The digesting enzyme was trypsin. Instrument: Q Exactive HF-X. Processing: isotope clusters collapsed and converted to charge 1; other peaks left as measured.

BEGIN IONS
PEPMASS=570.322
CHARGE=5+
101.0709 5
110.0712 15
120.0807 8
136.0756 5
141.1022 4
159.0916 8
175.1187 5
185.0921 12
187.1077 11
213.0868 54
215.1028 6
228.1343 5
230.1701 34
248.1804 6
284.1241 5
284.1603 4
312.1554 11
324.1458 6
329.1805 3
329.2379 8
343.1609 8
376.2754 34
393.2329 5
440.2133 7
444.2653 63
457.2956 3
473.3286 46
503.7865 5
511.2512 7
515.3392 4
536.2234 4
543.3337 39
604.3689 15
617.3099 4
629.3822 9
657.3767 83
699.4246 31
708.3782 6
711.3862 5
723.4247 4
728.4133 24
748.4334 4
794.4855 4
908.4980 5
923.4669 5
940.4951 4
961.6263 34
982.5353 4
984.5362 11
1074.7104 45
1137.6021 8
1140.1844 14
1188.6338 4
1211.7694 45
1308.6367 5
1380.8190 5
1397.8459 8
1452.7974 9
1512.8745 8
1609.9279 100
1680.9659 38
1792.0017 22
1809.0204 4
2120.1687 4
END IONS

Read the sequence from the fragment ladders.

The precursor has m/z 570.322 and charge 5+, which gives a neutral mass of 2846.574 Da.

Starting from water plus a proton (19.018), the y series reads from the C-terminus:
y1 376.2754: +357.2576 = K(+229.16)
y2 473.3286: +97.0532 = P
y3 604.3689: +131.0403 = M
y4 961.6263: +357.2574 = K(+229.16)
y5 1074.7104: +113.0841 = L/I
y6 1211.7694: +137.0590 = H
y7 1397.8459: +186.0765 = W
y8 1512.8745: +115.0286 = D
y9 1609.9279: +97.0534 = P
y10 1680.9659: +71.0380 = A
y11 1809.0204: +128.0545 = Q
y? 2120.1687: +311.1483 = an unread stretch
The last y ion falls 727.41 short of MH+, which corresponds to an unread stretch

b series read N-terminus first; origin at a proton (1.007):
b1 329.2379: +328.2306 = V with the terminal +229.16
b2 444.2653: +115.0274 = D
b3 543.3337: +99.0684 = V
b4 657.3767: +114.0430 = N
b5 728.4133: +71.0366 = A
b7 940.4951: +212.0818 = a gap that fits D + P (order open)

Given the precursor mass, the b ion at 940.4951 and the y ion at 1809.0204 break bonds that are 99.07 apart: V

Together the steps give (+229.16)-VDVNA<212.0818>VQAPDWHLK(+229.16)MPK(+229.16), with each open stretch written as its mass. L is written for L/I.

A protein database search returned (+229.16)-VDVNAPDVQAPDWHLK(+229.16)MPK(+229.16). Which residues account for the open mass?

PD accounts for the 212.0818 gap (calc. 212.080).
The peptide's calculated mass is 2846.572 Da.

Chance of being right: 0.99
Peaks accounted for:
ion	m/z
imm Q	101.0709
imm H	110.0712
imm W	159.0916
int. PD-CO	185.0921
int. DV-CO	187.1077
int. PD	213.0868
int. DV	215.1028
int. VQ	228.1343
cleaved tag	230.1701
int. APD	284.1241
int. PDV	312.1554
int. WH	324.1458
b1	329.2379
int. DVQ	343.1609
y1	376.2754
int. PDVQ	440.2133
b2	444.2653
y2	473.3286
int. PDVQA	511.2512
a3	515.3392
int. PDWH	536.2234
b3	543.3337
y3	604.3689
a4	629.3822
b4	657.3767
y7 2+	699.4246
b5-NH3	711.3862
b5	728.4133
y8-NH3 2+	748.4334
int. WHLK(+229.16)	794.4855
b7-NH3	923.4669
b7	940.4951
y4	961.6263
y5	1074.7104
y6	1211.7694
y7-NH3	1380.8190
y7	1397.8459
y8	1512.8745
y9	1609.9279
y10	1680.9659
y11-NH3	1792.0017
y11	1809.0204
y14	2120.1687